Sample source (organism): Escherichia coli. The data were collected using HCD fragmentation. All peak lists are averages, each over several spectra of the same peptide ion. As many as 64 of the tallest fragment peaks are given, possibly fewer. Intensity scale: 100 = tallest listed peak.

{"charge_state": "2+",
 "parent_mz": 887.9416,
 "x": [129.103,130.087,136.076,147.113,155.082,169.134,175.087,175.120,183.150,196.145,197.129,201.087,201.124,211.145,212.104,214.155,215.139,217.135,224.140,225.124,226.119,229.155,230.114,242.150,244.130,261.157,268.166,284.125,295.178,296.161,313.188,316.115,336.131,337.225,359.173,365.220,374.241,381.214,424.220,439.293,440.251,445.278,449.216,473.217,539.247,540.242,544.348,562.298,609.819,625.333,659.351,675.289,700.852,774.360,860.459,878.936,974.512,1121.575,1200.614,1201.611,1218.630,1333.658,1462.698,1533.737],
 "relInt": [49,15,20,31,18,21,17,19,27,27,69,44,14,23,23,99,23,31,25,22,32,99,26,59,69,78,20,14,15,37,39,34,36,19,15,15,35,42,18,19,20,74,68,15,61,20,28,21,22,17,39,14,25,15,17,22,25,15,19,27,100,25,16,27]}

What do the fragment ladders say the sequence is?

The precursor ion at m/z 887.9416 carries charge 2+, so its neutral mass is 1773.869 Da.

With water plus a proton (19.018) as the starting point, the y ladder from the C-terminus reads:
y1 147.113: +128.095 = K
y2 261.157: +114.044 = N
y3 374.241: +113.084 = L/I
y4 445.278: +71.037 = A
y5 544.348: +99.070 = V
y? 860.459: +316.111 = unidentified residues
y? 974.512: +114.053 = N
y? 1121.575: +147.063 = F
y? 1218.630: +97.055 = P
y? 1333.658: +115.028 = D
y? 1462.698: +129.040 = E
y? 1533.737: +71.039 = A
MH+ minus the last y ion: 241.14 = a gap that fits L/I + Q (order open)

The b-ion series, read from the N-terminus, with a start of 1.007 (one proton):
b2 242.150: +241.143 = a gap that fits L/I + Q (order open)
b3 313.188: +71.038 = A

Sequence with mass gaps: {241.143}AEDPFN{316.111}VALNK. L stands for leucine or isoleucine, which have the same mass.

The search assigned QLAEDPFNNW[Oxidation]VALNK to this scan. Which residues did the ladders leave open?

- QL: calculated 241.143, observed 241.143
- NW[Oxidation]: calculated 316.117, observed 316.111
The peptide's calculated mass is 1773.869 Da.

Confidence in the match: secure
Fragment ions: 147.113 y1, 261.157 y2, 374.241 y3, 445.278 y4, 544.348 y5, 860.459 y7, 974.512 y8, 1121.575 y9, 1218.630 y10, 609.819 y10++, 1333.658 y11, 1462.698 y12, 1533.737 y13, 242.150 b2, 313.188 b3, 129.103 y1-H2O, 130.087 y1-NH3, 244.130 y2-NH3, 1201.611 y10-NH3, 224.140 b2-H2O, 225.124 b2-NH3, 295.178 b3-H2O, 296.161 b3-NH3, 424.220 b4-H2O, 539.247 b5-H2O, 214.155 a2, 878.936 precursor-H2O++, 201.087 int AE, 316.115 int AED, 359.173 int PFN, 473.217 int PFNN, 675.289 int PFNNW[Oxidation], 774.360 int PFNNW[Oxidation]V, 540.242 b5-H2O isotope